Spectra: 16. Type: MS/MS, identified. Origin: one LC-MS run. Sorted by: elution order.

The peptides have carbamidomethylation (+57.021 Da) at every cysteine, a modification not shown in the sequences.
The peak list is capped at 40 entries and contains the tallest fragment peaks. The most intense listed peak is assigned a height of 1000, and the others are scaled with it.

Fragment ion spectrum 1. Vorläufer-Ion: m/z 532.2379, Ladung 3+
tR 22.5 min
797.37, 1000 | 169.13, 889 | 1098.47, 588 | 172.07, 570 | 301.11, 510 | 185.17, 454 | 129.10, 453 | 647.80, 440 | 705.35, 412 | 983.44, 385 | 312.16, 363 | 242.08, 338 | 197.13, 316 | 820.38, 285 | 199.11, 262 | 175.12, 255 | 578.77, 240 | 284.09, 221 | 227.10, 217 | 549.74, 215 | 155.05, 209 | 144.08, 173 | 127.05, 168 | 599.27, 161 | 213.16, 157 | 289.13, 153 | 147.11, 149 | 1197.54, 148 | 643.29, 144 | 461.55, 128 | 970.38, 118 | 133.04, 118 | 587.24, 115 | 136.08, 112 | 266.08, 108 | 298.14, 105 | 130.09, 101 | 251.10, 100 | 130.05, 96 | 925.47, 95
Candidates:
* NGEPVDYDGDRTEK | very high, 99%
Formula: C65H99N19O28
Species: Dicentrarchus labrax
Precursor neutral mass: 1593.692 Da
Order not fixed by the main ion series: N1-G2, G9-E13
Assigned peaks:
  169.13 int PV-CO
  1098.47 y9
  172.07 b2
  301.11 b3
  129.10 y1-H2O
  647.80 y11^2+
  705.35 y6
  983.44 y8
  312.16 int PVD
  197.13 int PV
  820.38 y7
  199.11 int EP-CO
  284.09 b3-NH3
  227.10 int EP
  549.74 y9^2+
  155.05 b2-NH3
  144.08 a2
  599.27 y10^2+
  147.11 y1
  1197.54 y10
  136.08 immonium Y
  130.09 y1-NH3

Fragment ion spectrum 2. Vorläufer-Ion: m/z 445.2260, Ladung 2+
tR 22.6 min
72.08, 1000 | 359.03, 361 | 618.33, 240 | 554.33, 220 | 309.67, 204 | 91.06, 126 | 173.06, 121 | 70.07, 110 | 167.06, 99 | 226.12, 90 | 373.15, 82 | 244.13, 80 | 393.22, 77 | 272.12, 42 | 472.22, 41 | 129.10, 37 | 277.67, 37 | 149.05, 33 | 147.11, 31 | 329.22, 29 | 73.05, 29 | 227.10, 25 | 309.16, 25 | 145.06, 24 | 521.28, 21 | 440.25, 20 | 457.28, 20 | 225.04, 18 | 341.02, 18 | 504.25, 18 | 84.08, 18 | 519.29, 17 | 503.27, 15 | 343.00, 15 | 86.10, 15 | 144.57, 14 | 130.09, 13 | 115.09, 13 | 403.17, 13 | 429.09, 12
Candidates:
* DGVPQM(ox)VK | very high, 99%
Formula: C37H64N10O13S
Precursor neutral mass: 888.437 Da
Order not fixed by the main ion series: D1-G2, M6-V7
Assigned peaks:
  72.08 immonium V
  618.33 y5
  554.33 y5-CH4SO
  309.67 y5^2+
  173.06 b2
  70.07 immonium P
  226.12 int PQ
  373.15 int PQM(ox)
  244.13 a3
  393.22 y3
  272.12 b3
  472.22 int VPQM(ox)
  129.10 y1-H2O
  277.67 y5-CH4SO^2+
  147.11 y1
  329.22 y3-CH4SO
  145.06 a2
  521.28 y4
  457.28 y4-CH4SO
  504.25 y4-NH3
  84.08 immonium K-NH3
  503.27 y4-H2O
  130.09 y1-NH3

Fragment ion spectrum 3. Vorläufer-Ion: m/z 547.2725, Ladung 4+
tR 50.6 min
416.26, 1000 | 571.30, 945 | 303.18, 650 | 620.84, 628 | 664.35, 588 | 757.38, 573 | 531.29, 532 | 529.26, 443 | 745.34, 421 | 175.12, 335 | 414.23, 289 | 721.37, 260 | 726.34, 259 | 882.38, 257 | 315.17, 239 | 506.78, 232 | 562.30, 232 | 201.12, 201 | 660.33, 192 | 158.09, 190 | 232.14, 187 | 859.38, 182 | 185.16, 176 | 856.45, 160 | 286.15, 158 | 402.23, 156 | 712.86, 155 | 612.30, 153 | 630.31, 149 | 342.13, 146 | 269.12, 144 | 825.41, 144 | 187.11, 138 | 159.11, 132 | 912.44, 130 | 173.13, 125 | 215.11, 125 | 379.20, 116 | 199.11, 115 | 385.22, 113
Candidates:
* KADVDTDNSVERVPEDLAGR | very high, 99%
Formula: C89H148N28O36
Species: Dicentrarchus labrax
Precursor neutral mass: 2185.061 Da
Order not fixed by the main ion series: K1-D3
Assigned peaks:
  416.26 y4
  571.30 y10^2+
  303.18 y3
  620.84 y11^2+
  664.35 y12^2+
  757.38 y7
  531.29 y5
  529.26 b5
  745.34 b7
  175.12 y1
  414.23 b4
  721.37 y13^2+
  315.17 b3
  506.78 y9^2+
  562.30 y10-H2O^2+
  660.33 y6
  158.09 y1-NH3
  232.14 y2
  859.38 b8
  856.45 y8
  286.15 y3-NH3
  712.86 y13-NH3^2+
  612.30 b6-H2O
  630.31 b6
  342.13 int PED
  187.11 int SV
  159.11 int SV-CO
  215.11 y2-NH3
  379.20 y7^2+
  199.11 b4-NH3^2+
  385.22 int VER

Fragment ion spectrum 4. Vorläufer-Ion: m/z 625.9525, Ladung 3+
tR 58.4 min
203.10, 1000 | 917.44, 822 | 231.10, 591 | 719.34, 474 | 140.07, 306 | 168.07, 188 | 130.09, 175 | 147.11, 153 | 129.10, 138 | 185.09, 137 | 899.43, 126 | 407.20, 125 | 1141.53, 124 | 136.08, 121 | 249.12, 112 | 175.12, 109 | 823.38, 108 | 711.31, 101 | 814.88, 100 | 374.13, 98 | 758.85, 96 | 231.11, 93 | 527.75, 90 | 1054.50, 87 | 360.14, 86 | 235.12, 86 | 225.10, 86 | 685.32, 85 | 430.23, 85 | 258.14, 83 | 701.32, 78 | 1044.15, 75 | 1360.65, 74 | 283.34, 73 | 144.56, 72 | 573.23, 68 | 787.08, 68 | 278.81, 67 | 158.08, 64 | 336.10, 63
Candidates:
* TEEFDLSHPTPSQMEK | very high, 99%
Formula: C80H122N20O30S
Species: Dicentrarchus labrax
Precursor neutral mass: 1874.836 Da
Order not fixed by the main ion series: T1-E2, D5-L6, P9-T10, P11-Q13, M14-E15
Assigned peaks:
  203.10 a2
  917.44 y8
  231.10 b2
  719.34 y6
  130.09 y1-NH3
  147.11 y1
  129.10 y1-H2O
  185.09 int PS
  899.43 y8-H2O
  407.20 y3
  1141.53 y10
  823.38 y14^2+
  758.85 y13^2+
  527.75 y9^2+
  1054.50 y9
  360.14 b3
  235.12 int HP
  225.10 int SH
  685.32 y12^2+
  258.14 y2-H2O
  701.32 y6-H2O
  573.23 int PSQME

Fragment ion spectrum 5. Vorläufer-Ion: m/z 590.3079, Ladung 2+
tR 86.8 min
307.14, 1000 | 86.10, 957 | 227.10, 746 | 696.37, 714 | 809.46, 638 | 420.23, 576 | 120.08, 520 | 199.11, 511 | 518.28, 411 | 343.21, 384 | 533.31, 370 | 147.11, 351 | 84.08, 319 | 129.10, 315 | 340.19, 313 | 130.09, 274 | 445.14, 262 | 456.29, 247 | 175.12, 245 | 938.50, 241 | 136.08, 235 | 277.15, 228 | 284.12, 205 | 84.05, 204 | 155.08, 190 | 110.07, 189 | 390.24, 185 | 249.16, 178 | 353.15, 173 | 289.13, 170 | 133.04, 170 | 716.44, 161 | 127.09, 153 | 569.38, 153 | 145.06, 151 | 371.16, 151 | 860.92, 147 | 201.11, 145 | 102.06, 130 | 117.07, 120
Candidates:
* SGPELYLLCK | very high, 99%
Formula: C53H86N12O16S
Species: Dicentrarchus labrax
Precursor neutral mass: 1178.601 Da
Order not fixed by the main ion series: S1-G2
Assigned peaks:
  307.14 y2
  86.10 immonium L/I
  227.10 int PE
  696.37 y5
  809.46 y6
  420.23 y3
  199.11 int PE-CO
  518.28 y8^2+
  533.31 y4
  147.11 y1
  84.08 immonium K-NH3
  129.10 y1-H2O
  340.19 int PEL
  130.09 y1-NH3
  938.50 y7
  136.08 immonium Y
  277.15 int LY
  284.12 int GPE
  84.05 immonium E-H2O
  155.08 int GP
  390.24 int LYL
  249.16 int LY-CO
  353.15 b4-H2O
  289.13 y2-H2O
  133.04 immonium C(cam)
  127.09 int GP-CO
  145.06 b2
  371.16 b4
  102.06 immonium E
  117.07 a2

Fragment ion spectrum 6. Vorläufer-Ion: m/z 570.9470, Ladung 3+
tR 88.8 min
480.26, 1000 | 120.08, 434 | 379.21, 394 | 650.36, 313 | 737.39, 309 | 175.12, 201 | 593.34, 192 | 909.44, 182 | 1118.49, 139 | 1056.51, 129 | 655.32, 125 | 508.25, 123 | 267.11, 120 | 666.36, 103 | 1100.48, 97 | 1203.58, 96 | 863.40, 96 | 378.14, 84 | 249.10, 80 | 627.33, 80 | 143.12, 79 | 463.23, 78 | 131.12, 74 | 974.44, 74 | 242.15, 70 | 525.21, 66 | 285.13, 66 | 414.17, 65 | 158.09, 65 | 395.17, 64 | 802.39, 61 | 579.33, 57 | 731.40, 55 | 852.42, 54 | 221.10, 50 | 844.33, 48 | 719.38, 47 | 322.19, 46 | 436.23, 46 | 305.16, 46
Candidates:
* IQEHFFGDSGLTGFR | very high, 99%
Formula: C78H111N21O23
Species: Dicentrarchus labrax
Precursor neutral mass: 1709.819 Da
Order not fixed by the main ion series: I1-Q2, E3-H4
Assigned peaks:
  480.26 y4
  120.08 immonium F
  379.21 y3
  650.36 y6
  737.39 y7
  175.12 y1
  593.34 y5
  909.44 y9
  1118.49 b10
  1056.51 y10
  655.32 b5
  508.25 b4
  267.11 int EH
  1100.48 b10-H2O
  1203.58 y11
  249.10 int EH-H2O
  627.33 a5
  463.23 y4-NH3
  974.44 b8
  242.15 b2
  285.13 int HF
  414.17 int EHF
  158.09 y1-NH3
  395.17 int QEH
  802.39 b6
  852.42 y8
  719.38 y7-H2O
  322.19 y2
  305.16 y2-NH3

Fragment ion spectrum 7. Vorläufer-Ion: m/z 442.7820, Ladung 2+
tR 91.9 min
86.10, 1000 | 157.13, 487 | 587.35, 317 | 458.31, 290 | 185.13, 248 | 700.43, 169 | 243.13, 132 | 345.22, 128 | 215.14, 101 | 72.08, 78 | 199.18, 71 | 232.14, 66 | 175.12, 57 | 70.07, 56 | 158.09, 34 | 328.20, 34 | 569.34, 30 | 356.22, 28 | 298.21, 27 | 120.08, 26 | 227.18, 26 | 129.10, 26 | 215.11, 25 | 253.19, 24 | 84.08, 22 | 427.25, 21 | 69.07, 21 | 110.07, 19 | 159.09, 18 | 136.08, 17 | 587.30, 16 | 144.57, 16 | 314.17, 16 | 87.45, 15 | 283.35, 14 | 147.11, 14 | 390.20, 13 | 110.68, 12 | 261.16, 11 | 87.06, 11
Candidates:
* ALIEILGR | very high, 99%
Formula: C40H73N11O11
Species: Dicentrarchus labrax
Precursor neutral mass: 883.549 Da
Order not fixed by the main ion series: A1-L2
Assigned peaks:
  86.10 immonium L/I
  157.13 a2
  587.35 y5
  458.31 y4
  185.13 b2
  700.43 y6
  243.13 int IE
  345.22 y3
  215.14 int IE-CO
  199.18 int LI-CO
  232.14 y2
  175.12 y1
  158.09 y1-NH3
  328.20 y3-NH3
  569.34 y5-H2O
  356.22 int LIE
  298.21 b3
  227.18 int LI
  215.11 y2-NH3
  427.25 b4

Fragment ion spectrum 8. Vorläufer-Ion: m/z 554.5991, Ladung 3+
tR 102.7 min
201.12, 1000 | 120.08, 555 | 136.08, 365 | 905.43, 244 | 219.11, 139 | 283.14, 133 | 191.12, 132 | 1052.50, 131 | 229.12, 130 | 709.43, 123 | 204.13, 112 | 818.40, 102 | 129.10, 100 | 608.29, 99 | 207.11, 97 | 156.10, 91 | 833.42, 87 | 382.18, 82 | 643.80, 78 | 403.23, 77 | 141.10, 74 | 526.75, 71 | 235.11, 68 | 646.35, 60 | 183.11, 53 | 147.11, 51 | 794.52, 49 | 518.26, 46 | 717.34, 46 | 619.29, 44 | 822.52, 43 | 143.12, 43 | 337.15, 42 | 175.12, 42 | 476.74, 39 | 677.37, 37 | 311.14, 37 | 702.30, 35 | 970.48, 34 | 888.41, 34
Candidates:
* DIFAYFSGDKDAQGK | very high, 99%
Formula: C75H108N18O25
Species: Dicentrarchus labrax
Precursor neutral mass: 1660.775 Da
Order not fixed by the main ion series: D1-I2, G8-D9, A12-Q13
Assigned peaks:
  201.12 a2
  120.08 immonium F
  136.08 immonium Y
  905.43 y9
  219.11 int FA
  283.14 int YF-CO
  191.12 int FA-CO
  1052.50 y10
  229.12 b2
  204.13 y2
  818.40 y8
  129.10 y1-H2O
  608.29 y11^2+
  207.11 int AY-CO
  382.18 int FAY
  643.80 y12^2+
  403.23 y4
  526.75 y10^2+
  235.11 int AY
  646.35 y6
  147.11 y1
  518.26 y5
  717.34 y13^2+
  311.14 int YF
  888.41 y9-NH3

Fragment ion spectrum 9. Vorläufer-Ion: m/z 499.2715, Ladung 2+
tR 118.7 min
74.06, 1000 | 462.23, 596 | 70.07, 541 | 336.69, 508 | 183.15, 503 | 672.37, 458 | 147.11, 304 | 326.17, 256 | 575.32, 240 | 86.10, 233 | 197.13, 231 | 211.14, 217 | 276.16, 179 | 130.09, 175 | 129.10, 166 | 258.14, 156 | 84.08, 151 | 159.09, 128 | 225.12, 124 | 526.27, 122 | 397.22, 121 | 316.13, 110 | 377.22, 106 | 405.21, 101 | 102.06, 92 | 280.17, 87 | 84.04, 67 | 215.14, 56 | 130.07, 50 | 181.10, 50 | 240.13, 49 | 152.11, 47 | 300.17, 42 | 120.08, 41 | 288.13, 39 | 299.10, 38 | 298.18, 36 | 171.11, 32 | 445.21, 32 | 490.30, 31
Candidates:
* (pyro)-QLTPIWEK | very high, 99%
Formula: C48H72N10O13
Precursor neutral mass: 996.528 Da
Order not fixed by the main ion series: Q1-L2
Assigned peaks:
  74.06 immonium T
  462.23 y3
  70.07 immonium P
  336.69 y5^2+
  183.15 int PI-CO
  672.37 y5
  147.11 y1
  326.17 b3
  575.32 y4
  86.10 immonium L/I
  197.13 a2
  211.14 int PI
  276.16 y2
  130.09 y1-NH3
  129.10 y1-H2O
  258.14 y2-H2O
  84.08 immonium K-NH3
  159.09 immonium W
  225.12 b2
  526.27 int PIWE
  397.22 int PIW
  316.13 int WE
  405.21 b4-H2O
  102.06 immonium E
  84.04 a1
  215.14 int LT
  300.17 int IW
  288.13 int WE-CO
  298.18 a3
  445.21 y3-NH3

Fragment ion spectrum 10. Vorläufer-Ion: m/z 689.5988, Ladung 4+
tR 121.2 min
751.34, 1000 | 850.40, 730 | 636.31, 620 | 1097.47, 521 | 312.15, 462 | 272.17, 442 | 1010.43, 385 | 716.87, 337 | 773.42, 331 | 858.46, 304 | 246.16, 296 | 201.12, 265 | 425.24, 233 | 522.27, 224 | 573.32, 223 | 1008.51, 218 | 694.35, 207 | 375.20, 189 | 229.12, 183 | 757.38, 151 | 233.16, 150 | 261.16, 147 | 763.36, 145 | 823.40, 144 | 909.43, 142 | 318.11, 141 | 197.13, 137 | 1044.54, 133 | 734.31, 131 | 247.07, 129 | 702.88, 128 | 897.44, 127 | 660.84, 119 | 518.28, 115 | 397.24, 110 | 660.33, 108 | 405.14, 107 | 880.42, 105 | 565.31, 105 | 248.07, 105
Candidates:
* ISHGGLEEGKPVDLLLSCVDNFEAR | very high, 99%
Formula: C119H191N33O40S
Species: Dicentrarchus labrax
Precursor neutral mass: 2754.366 Da
Order not fixed by the main ion series: I1-S2, H3-L6, P11-D13, A24-R25
Assigned peaks:
  751.34 y6
  850.40 y7
  636.31 y5
  1097.47 y9
  312.15 int PVD
  1010.43 y8
  716.87 b14^2+
  773.42 b15^2+
  246.16 y2
  201.12 b2
  425.24 int PVDL
  522.27 y4
  1008.51 b10
  694.35 b7
  375.20 y3
  229.12 int DL
  823.40 b8
  197.13 int PV
  734.31 y6-NH3
  660.84 b13^2+ M+1
  660.33 b13^2+
  880.42 b9
  565.31 b6
  248.07 int SC

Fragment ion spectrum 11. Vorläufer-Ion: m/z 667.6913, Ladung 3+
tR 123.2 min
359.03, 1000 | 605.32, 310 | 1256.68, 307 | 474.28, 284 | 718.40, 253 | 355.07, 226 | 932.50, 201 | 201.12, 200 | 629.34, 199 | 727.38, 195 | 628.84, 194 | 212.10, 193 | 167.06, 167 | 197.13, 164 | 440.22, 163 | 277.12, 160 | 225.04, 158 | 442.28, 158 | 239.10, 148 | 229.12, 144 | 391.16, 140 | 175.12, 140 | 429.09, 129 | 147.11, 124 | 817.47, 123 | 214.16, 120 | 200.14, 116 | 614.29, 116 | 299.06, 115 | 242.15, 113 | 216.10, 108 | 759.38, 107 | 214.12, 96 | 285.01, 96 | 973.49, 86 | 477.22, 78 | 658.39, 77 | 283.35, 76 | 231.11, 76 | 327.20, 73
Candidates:
* QLFENIPNIDVIMGGGRK | high, 90%
Formula: C88H145N25O26S
Precursor neutral mass: 2000.052 Da
Order not fixed by the main ion series: Q1-L2, F3-I6, P7-I9, G14-R17
Assigned peaks:
  605.32 y6
  1256.68 y12
  474.28 y5
  718.40 y7
  932.50 y9
  629.34 y12^2+ M+1
  727.38 b6-H2O
  628.84 y12^2+
  440.22 int PNID
  391.16 int FEN
  147.11 y1
  817.47 y8
  214.16 a2
  614.29 b5-H2O
  242.15 b2

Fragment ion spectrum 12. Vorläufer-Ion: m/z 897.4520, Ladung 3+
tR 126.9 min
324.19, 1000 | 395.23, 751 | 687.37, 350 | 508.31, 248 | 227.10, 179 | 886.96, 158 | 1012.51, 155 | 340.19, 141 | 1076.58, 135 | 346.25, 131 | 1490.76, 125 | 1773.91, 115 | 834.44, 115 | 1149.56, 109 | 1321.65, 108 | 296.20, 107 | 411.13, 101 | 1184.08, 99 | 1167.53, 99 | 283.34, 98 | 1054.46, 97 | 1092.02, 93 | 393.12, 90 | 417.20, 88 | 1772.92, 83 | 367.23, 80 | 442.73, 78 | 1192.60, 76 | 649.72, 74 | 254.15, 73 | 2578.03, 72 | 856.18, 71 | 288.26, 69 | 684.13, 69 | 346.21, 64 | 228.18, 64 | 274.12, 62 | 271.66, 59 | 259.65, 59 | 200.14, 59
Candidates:
* (pyro)-QVLALCSYPELLEDNKFPEDAKK | high, 90%
Formula: C121H188N28O39S
Precursor neutral mass: 2689.334 Da
Order not fixed by the main ion series: Q1-L3, C6-Y8, P9-D14, N15-K16, P18-D20, A21-K23
Assigned peaks:
  324.19 b3
  395.23 b4
  687.37 y6
  508.31 b5
  227.10 int PE
  886.96 y15^2+
  340.19 int PEL
  1076.58 y9
  346.25 y3
  1773.91 y15 M+1
  834.44 y7
  296.20 a3
  411.13 int CSY
  1184.08 y20^2+
  1092.02 y18^2+
  393.12 int CSY-H2O
  1772.92 y15
  367.23 a4
  274.12 int LC
  200.14 int AK

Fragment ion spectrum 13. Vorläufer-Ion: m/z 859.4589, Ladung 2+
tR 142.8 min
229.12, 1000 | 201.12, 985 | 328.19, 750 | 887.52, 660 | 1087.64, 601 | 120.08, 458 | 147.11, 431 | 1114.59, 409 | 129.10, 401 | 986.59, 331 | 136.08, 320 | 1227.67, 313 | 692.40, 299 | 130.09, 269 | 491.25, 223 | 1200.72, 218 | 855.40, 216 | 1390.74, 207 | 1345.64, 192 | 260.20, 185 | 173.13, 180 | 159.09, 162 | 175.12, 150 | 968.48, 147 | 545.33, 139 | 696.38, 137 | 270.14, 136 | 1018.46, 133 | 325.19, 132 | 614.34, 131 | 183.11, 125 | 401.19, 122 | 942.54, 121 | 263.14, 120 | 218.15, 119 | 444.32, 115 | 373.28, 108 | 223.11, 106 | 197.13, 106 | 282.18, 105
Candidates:
* DIVYIGDHIFGDILK | very high, 99%
Formula: C81H124N18O23
Species: Dicentrarchus labrax
Precursor neutral mass: 1716.903 Da
Order not fixed by the main ion series: D1-I2, G6-D7, H8-I9, G11-D12
Assigned peaks:
  229.12 b2
  201.12 a2
  328.19 b3
  120.08 immonium F
  147.11 y1
  1114.59 y10
  129.10 y1-H2O
  136.08 immonium Y
  1227.67 y11
  692.40 y6
  130.09 y1-NH3
  491.25 b4
  1390.74 y12
  1345.64 b12
  260.20 y2
  545.33 y5
  614.34 y11^2+
  942.54 y8
  263.14 int VY
  373.28 y3

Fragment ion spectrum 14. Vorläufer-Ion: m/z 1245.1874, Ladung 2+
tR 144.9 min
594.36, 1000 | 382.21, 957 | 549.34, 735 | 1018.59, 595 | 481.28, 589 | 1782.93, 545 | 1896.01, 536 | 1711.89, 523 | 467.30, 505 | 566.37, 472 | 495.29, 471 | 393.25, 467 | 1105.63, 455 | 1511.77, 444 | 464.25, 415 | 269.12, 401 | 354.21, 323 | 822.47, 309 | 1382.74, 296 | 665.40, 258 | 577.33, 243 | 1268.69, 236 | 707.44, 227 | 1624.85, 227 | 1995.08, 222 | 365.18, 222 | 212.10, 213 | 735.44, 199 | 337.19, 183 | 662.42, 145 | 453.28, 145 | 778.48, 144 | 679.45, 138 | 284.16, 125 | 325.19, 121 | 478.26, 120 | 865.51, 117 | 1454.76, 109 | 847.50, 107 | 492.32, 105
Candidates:
* LPNGLVIASLENYSPVSSVGVFVK | very high, 99%
Formula: C115H185N27O34
Species: Dicentrarchus labrax
Precursor neutral mass: 2488.360 Da
Order not fixed by the main ion series: L1-N3, P15-V16, S18-V19, F22-K24
Assigned peaks:
  594.36 b6
  382.21 b4
  549.34 y5
  1018.59 y10
  481.28 int PNGLV
  1782.93 y17
  1896.01 y18
  1711.89 y16
  467.30 a5
  566.37 a6
  495.29 b5
  393.25 y3
  1105.63 y11
  1511.77 y14
  269.12 int PNG
  354.21 a4
  822.47 y8
  1382.74 y13
  577.33 b6-NH3
  1268.69 y12
  707.44 b7
  1624.85 y15
  1995.08 y19
  365.18 b4-NH3
  212.10 int PN
  735.44 y7
  778.48 b8
  679.45 a7
  284.16 int SPV
  325.19 b3
  478.26 b5-NH3
  865.51 b9
  1454.76 b14-NH3
  847.50 b9-H2O
  492.32 y4

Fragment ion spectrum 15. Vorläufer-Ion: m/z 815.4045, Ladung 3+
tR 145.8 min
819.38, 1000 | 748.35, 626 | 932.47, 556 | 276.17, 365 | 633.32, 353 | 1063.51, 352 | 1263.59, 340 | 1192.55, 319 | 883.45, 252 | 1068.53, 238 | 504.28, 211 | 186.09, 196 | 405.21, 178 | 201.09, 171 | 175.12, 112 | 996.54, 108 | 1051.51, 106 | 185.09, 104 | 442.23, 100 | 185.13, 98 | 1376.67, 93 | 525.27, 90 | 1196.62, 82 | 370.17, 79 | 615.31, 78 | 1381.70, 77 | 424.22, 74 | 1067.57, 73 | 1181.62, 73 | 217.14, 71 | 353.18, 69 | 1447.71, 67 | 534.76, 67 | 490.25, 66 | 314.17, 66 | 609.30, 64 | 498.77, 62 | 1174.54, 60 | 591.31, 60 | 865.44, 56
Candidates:
* NAPSPAATSSLAIAEMIADEVETR | very high, 99%
Formula: C102H170N28O39S
Species: Dicentrarchus labrax
Precursor neutral mass: 2443.192 Da
Order not fixed by the main ion series: N1-A2, P3-S4, P5-A7, T8-L11
Assigned peaks:
  819.38 y7
  748.35 y6
  932.47 y8
  276.17 y2
  633.32 y5
  1063.51 y9
  1263.59 y11
  1192.55 y10
  1068.53 b12
  504.28 y4
  186.09 b2
  405.21 y3
  201.09 int AE
  175.12 y1
  1051.51 b12-NH3
  185.09 int PS
  185.13 int LA
  1376.67 y12
  525.27 int PSPAAT
  370.17 b4
  615.31 y5-H2O
  1381.70 b15
  424.22 int PSPAA
  1181.62 b13
  353.18 int APSP
  1447.71 y13
  314.17 int IAE
  609.30 b7
  1174.54 y10-H2O

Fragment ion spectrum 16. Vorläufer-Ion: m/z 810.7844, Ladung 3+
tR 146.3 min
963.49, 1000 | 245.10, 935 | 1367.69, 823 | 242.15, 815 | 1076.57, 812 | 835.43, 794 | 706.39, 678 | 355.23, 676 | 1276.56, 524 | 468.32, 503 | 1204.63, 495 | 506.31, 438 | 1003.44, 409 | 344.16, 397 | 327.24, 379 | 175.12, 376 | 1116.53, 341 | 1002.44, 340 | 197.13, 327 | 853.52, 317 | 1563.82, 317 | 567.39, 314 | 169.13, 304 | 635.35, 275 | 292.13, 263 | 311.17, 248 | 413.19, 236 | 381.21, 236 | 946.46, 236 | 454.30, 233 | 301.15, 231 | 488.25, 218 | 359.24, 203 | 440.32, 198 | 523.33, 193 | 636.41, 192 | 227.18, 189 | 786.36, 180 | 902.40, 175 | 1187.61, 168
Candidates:
* AGIILVSVNPVYQLQEAEFALR | very high, 99%
Formula: C112H180N28O32
Species: Dicentrarchus labrax
Precursor neutral mass: 2429.331 Da
Order not fixed by the main ion series: A1-I3, S7-N9, P10-V11, A20-L21
Assigned peaks:
  963.49 y8
  1367.69 y11
  242.15 b3
  1076.57 y9
  835.43 y7
  706.39 y6
  355.23 b4
  468.32 b5
  1204.63 y10
  506.31 y4
  327.24 a4
  175.12 y1
  197.13 int PV
  1563.82 y13
  567.39 b6
  169.13 int PV-CO
  635.35 y5
  292.13 int YQ
  311.17 int VNP
  946.46 y8-NH3
  301.15 int SVN
  488.25 int PVYQ
  359.24 y3
  440.32 a5
  636.41 b7-H2O
  227.18 int II
  1187.61 y10-NH3

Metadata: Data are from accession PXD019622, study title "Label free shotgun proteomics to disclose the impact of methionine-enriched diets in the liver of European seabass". The sample was prepared from Dicentrarchus labrax. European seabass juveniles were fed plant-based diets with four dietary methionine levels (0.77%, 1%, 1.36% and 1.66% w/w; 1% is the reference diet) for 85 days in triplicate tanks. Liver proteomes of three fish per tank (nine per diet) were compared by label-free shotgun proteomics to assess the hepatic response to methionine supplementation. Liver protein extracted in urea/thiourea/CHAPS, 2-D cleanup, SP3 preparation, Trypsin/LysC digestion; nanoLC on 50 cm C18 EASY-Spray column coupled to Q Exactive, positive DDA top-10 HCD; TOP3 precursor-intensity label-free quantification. The protein sample was treated with trypsin for digestion. Note that the instrument was Q Exactive.